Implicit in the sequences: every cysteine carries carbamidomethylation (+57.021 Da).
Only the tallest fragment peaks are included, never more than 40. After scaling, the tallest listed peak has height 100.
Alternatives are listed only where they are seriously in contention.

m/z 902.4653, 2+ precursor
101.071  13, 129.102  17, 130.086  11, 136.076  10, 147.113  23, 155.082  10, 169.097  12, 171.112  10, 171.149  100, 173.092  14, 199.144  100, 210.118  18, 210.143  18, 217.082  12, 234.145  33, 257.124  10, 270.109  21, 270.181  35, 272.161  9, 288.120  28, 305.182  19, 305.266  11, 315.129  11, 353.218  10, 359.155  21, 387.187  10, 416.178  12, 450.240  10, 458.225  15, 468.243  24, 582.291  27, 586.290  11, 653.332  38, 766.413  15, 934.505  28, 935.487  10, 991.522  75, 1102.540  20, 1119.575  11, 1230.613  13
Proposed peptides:
1. VVATDAQQGPALANYASK | very high
Elemental formula: C78H126N22O27 | Share of listed intensity explained: 91% | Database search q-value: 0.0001 | From protein: ABC-type transporter, periplasmic component: HAAT family (livK2, Q0K7B6) | Residues: 167-184 | Measured neutral mass: 1802.916 Da | Order taken from the database: T4-Q7, P10-A11
Fragment annotation: 147.113 -> y1; 234.145 -> y2; 305.182 -> y3; 468.243 -> y4; 582.291 -> y5; 653.332 -> y6; 766.413 -> y7; 934.505 -> y9; 991.522 -> y10; 1119.575 -> y11; 199.144 -> b2; 270.181 -> b3; 129.102 -> y1-H2O; 130.086 -> y1-NH3; 450.240 -> y4-H2O; 1102.540 -> y11-NH3; 1230.613 -> y12-NH3; 353.218 -> b4-H2O; 171.149 -> a2; 155.082 -> GP internal; 169.097 -> PA internal; 171.112 -> VA internal; 173.092 -> AT internal; 217.082 -> TD internal; 257.124 -> QQ internal; 270.109 -> ATD-H2O internal; 272.161 -> VAT internal; 288.120 -> ATD internal; 315.129 -> DAQ internal; 359.155 -> ATDA internal; 387.187 -> VATD internal; 416.178 -> TDAQ internal; 101.071 -> imm. Q; 136.076 -> imm. Y

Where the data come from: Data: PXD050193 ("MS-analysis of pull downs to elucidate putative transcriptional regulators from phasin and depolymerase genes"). Organism(s): Cupriavidus necator H16. Recorded for this sample: strain: Re2058/pCB113 (derived from H16); material: promoter pull-down eluate from crude protein extract; medium: mineral salts medium with canola oil and urea; treatment: promoter DNA pull-down. For digestion, trypsin was used. Mass spectrometer used: Q Exactive HF. Charge deconvolution was applied to those fragments whose charge was readable.